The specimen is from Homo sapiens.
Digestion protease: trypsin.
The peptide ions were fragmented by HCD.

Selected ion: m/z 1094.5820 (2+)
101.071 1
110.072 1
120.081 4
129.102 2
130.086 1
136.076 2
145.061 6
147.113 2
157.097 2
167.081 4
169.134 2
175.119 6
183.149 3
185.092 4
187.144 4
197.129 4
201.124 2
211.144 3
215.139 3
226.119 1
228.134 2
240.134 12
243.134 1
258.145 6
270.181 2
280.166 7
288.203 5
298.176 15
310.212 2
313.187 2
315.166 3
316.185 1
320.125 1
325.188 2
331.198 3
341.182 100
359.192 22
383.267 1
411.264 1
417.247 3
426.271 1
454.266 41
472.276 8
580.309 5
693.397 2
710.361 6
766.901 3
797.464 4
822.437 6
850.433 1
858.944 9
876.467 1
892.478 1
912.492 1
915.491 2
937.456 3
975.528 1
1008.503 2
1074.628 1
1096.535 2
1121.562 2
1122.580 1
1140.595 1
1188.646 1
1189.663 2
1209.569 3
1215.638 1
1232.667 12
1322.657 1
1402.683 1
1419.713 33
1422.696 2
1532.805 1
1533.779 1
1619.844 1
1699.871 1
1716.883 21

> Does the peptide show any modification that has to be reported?
Yes; carbamylation on the N-terminus.

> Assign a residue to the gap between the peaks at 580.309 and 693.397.
The spacing of 113.088 matches leucine or isoleucine (L/I), whose residue mass is 113.084.

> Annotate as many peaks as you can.
175.119 (y1) | 288.203 (y2) | 417.247 (y3) | 580.309 (y4) | 693.397 (y5) | 822.437 (y6) | 937.456 (y7) | 1008.503 (y8) | 1209.569 (y10) | 1322.657 (y11) | 1419.713 (y12) | 710.361 (y12 2+) | 1532.805 (y13) | 766.901 (y13 2+) | 1716.883 (y15) | 858.944 (y15 2+) | 915.491 (y16 2+) | 145.061 (b1) | 258.145 (b2) | 359.192 (b3) | 472.276 (b4) | 1402.683 (y12-NH3) | 850.433 (y15-NH3 2+) | 240.134 (b2-H2O) | 341.182 (b3-H2O) | 454.266 (b4-H2O) | 331.198 (a3) | 157.097 (int PS-CO) | 167.081 (int PS-H2O) | 183.149 (int LP-CO) | 185.092 (int PS) | 187.144 (int LT-CO) | 197.129 (int LT-H2O) | 201.124 (int SL) | 211.144 (int LP) | 215.139 (int LT) | 228.134 (int LN) | 243.134 (int EI) | 280.166 (int LPS-H2O) | 298.176 (int LPS) | 315.166 (int LNS) | 325.188 (int PLN) | 136.076 (imm(Y))

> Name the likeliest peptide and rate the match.
- (+43.01)-TLTLPSLPLNSADEIYELR: confident

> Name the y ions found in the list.
y1, y2, y3, y4, y5, y6, y7, y8, y10, y11, y12, y13, y15 and y16.